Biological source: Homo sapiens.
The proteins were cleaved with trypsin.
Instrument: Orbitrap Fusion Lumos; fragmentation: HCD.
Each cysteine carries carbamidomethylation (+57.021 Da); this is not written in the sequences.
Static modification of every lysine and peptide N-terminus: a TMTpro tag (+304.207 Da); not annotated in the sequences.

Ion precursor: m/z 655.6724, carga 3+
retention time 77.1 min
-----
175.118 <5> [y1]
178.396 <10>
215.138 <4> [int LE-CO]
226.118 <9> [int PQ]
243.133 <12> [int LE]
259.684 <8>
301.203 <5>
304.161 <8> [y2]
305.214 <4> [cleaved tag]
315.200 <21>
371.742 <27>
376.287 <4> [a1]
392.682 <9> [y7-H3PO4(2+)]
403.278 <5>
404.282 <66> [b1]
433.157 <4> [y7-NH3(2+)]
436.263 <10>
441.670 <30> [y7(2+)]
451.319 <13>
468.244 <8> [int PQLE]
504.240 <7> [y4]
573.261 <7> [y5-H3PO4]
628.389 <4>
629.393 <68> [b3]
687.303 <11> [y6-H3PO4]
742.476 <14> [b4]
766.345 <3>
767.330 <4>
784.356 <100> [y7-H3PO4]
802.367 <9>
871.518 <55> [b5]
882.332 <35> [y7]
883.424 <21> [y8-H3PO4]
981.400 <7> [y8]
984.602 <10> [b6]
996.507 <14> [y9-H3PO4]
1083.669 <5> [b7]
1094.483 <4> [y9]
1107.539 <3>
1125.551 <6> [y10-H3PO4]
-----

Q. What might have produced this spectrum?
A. VPQLEIVPNS(ph)AEER, probability 99%

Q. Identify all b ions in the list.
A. b1, b3, b4, b5, b6 and b7.